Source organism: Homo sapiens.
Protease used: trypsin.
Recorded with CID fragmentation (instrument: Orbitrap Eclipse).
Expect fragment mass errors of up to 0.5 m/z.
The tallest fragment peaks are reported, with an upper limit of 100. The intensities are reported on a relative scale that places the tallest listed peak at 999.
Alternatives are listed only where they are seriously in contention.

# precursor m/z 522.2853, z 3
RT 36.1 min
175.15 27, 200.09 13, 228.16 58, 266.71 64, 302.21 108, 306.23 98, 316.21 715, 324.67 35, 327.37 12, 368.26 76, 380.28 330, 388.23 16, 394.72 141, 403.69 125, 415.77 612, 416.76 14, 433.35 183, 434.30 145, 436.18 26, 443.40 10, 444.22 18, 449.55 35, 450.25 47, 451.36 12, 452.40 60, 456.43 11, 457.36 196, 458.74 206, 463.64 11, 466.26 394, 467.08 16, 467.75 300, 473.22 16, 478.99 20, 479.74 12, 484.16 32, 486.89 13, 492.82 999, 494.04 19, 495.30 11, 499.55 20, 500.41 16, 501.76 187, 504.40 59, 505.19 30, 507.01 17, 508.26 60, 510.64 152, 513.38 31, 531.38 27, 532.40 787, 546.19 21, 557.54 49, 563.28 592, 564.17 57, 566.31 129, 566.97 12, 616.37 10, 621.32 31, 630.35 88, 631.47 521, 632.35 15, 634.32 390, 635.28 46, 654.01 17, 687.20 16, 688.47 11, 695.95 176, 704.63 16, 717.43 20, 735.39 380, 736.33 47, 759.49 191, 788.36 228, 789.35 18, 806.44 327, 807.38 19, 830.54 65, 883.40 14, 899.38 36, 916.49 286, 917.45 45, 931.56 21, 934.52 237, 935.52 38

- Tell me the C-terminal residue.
  Arginine, written R.

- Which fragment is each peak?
  y_1 at 175.15; y_2 at 306.23; y_6^2 at 368.26; b_4^2 at 380.28; y_7-H2O^2 at 394.72; y_7^2 at 403.69; b_5^2 at 415.77; b_1 at 433.35; y_3 at 434.30; b_6-H2O^2 at 457.36; y_8-H2O^2 at 458.74; b_6^2 at 466.26; y_8^2 at 467.75; b_7-H2O^2 at 492.82; b_7^2 at 501.76; a_2 at 504.40; y_9-H2O^2 at 508.26; b_2 at 532.40; y_4 at 563.28; y_4 iso1 at 564.17; b_8^2 at 566.31; b_9^2 at 630.35; b_3 at 631.47; b_3 iso1 at 632.35; y_5 at 634.32; y_5 iso1 at 635.28; b_10^2 at 695.95; y_6-H2O at 717.43; y_6 at 735.39; y_6 iso1 at 736.33; b_4 at 759.49; y_7 at 806.44; y_7 iso1 at 807.38; b_5 at 830.54; y_8-H2O at 916.49; b_6 at 931.56; y_8 at 934.52; y_8 iso1 at 935.52

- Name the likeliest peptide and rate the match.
  [TMTpro]-QVVQATAEQMR [0.99]

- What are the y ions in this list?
  y1, y2, y3, y4, y5, y6, y7 and y8.

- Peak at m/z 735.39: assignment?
  Assignment for m/z 735.39: y_6, i.e. the last 6 residues (TAEQMR), charge 1+.